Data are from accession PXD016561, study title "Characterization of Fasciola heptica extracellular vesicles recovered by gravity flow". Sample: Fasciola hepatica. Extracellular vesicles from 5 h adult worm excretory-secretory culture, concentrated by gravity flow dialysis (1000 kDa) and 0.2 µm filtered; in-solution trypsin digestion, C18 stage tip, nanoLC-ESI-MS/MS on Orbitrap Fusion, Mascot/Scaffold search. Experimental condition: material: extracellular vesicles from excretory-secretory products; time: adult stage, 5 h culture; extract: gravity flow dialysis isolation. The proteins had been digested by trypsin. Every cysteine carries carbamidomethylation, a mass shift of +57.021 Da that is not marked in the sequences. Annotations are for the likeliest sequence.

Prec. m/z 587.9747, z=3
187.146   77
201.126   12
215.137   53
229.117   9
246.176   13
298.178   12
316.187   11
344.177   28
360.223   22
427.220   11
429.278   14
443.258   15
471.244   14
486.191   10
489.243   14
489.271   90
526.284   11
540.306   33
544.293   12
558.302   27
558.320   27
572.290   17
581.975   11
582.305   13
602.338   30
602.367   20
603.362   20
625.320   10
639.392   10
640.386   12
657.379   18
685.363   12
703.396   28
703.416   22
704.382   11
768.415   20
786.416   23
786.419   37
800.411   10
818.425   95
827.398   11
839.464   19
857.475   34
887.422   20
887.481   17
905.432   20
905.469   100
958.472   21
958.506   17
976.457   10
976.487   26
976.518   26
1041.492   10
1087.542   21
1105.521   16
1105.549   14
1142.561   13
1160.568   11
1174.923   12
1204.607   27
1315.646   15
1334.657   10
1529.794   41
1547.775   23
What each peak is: 246.18 is y2 +VK, 360.22 is y3 +N, 489.27 is y4 +E, 703.40 is y6 +TI, 818.43 is y7 +D, 905.47 is y8 +S, 976.49 is y9 +A, 1105.55 is y10 +E, 1204.61 is y11 +V, 1547.78 is y14 +TLE, 215.14 is b2 +TI, 316.19 is b3 +T, 429.28 is b4 +L, 558.32 is b5 +E, 657.38 is b6 +V, 786.42 is b7 +E, 857.48 is b8 +A, 1160.57 is b11 +SDT, 800.41 is y7-H2O, 958.47 is y9-H2O, 1087.54 is y10-H2O, 1315.65 is y12-H2O, 1529.79 is y14-H2O, 298.18 is b3-H2O, 540.31 is b5-H2O, 768.42 is b7-H2O, 839.46 is b8-H2O, 1041.49 is b10-H2O, 1142.56 is b11-H2O, 187.15 is a2, 581.98 is precursor-H2O 3+, 582.31 is precursor-NH3 3+, 201.13 is internal EV-CO, 229.12 is internal EV, 471.24 is internal LEVE
Putative peptide: TITLEVEASDTIENVK - secure
Chemical formula: C75H128N18O30
Precursor error: -1.2 ppm
Bonds covered: 13 of 15
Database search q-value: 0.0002
Protein match: Polyubiquitin-B (D915_009444, A0A2H1BXU1)
Order not fixed by the main ion series: T1-I2, V15-K16